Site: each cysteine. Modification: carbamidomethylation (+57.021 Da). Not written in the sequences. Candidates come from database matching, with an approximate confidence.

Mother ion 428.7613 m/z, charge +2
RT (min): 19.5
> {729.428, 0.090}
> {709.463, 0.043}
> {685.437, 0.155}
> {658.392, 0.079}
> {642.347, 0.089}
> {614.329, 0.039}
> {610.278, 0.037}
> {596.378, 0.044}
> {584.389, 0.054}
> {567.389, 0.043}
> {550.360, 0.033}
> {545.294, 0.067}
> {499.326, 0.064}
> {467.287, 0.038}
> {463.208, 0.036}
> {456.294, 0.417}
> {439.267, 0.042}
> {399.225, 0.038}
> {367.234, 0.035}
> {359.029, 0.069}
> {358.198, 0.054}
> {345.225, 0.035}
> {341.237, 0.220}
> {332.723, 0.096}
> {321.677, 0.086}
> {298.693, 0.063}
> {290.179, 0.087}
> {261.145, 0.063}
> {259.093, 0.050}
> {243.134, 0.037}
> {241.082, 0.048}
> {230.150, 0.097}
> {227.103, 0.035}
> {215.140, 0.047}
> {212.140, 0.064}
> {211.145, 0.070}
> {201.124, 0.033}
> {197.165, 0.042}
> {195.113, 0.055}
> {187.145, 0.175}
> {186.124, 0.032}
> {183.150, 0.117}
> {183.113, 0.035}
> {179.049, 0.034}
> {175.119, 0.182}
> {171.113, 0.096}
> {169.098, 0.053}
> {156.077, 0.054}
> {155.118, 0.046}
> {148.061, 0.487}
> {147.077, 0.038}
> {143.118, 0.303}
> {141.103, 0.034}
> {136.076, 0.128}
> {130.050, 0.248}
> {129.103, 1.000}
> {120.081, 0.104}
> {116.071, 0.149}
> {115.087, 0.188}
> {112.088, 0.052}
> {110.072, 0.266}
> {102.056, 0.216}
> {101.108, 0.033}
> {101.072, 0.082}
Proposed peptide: KKIEPLE (strong)
Modifications: none | Calculated monoisotopic mass: 855.5066 Da | Precursor error: +1.7 ppm | Explained intensity: 21% | Bond coverage: 3 of 6 | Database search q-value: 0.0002 | Neutral mass: 855.508 Da
Ion assignments: {"y1": 148.061, "y2": 261.145, "y3": 358.198, "b4": 499.326, "b5": 596.378, "b5++": 298.693, "b6": 709.463, "y1-H2O": 130.050, "y2-H2O": 243.134, "b5-NH3++": 290.179, "a1": 101.108, "immonium E": 102.056}

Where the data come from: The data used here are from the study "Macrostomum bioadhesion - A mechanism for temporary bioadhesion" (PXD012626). Species of origin: Macrostomum lignano. The sample: strain: DV1; material: tail tissue; extract: deglycosylated. Digested with Lys-N. Instrument and fragmentation method: Q Exactive, HCD.